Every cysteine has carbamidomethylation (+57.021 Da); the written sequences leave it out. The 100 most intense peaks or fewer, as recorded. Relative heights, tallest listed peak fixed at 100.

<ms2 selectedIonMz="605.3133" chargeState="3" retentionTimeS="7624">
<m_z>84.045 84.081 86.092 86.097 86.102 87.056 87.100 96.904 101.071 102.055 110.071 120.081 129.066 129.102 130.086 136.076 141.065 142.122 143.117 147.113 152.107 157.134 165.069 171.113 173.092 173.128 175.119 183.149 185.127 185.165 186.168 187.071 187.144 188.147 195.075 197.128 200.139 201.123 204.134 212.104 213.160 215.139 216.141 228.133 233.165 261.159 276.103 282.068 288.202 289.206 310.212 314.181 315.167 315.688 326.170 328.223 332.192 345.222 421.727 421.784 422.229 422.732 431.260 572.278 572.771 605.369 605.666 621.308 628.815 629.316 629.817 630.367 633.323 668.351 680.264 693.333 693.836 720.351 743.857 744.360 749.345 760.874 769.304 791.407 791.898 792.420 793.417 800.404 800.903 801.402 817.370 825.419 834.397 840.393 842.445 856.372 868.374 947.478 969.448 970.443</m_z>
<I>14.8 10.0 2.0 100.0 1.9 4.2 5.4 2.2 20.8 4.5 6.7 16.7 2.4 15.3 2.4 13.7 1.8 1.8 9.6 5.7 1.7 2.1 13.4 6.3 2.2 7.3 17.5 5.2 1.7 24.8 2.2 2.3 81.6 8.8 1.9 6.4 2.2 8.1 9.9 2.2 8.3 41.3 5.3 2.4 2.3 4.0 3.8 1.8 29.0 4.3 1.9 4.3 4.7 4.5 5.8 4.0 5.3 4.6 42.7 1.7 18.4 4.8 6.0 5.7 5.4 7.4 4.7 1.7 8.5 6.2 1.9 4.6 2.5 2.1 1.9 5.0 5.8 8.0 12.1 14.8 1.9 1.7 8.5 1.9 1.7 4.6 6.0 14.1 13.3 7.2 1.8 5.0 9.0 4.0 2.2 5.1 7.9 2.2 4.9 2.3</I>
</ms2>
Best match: TLLTELGEDPDREGLR (99%)
Molecular formula: C76H128N22O29
Theoretical neutral mass: 1812.9218 Da
Share of listed intensity explained: 61%
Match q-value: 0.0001
Order taken from the database: T1-L2, G7-D9, P10-D11, R12-E13
Fragment annotation: 86.10 imm(L/I); 187.14 a2; 421.73 y7^2+; 215.14 b2; 288.20 y2; 422.23 y7^2+ 13C; 175.12 y1; 84.05 imm(E-H2O); 744.36 y13^2+ 13C; 800.40 y14^2+; 800.90 y14^2+ 13C; 743.86 y13^2+; 143.12 int LG-CO; 188.15 a2 13C; 628.82 y11^2+; 801.40 y14^2+ 13C2; 197.13 b2-H2O; 171.11 int LG; 629.32 y11^2+ 13C; 693.84 y12^2+ 13C; 572.28 y10^2+; 87.10 imm(L/I) 13C; 216.14 b2 13C; 825.42 y7-NH3; 693.33 y12^2+; 422.73 y7^2+ 13C2; 630.37 y5; 345.22 y3; 315.69 y5^2+; 102.06 imm(E); 289.21 y2 13C; 328.22 b3; 187.07 int GE; 842.45 y7; 310.21 b3-H2O; 629.82 y11^2+ 13C2

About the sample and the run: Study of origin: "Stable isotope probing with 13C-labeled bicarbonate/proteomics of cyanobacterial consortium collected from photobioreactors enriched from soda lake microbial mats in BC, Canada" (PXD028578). Experimental condition: organism: cyanobacterial consortium (Candidatus Phormidium alkaliphilum with heterotrophic bacteria); material: cell pellet; treatment: 13C-bicarbonate (2% 13C); setting: stirred photobioreactor, 16:8 h light:dark. The peptides result from digestion with trypsin. Instrument and fragmentation method: Q Exactive, HCD.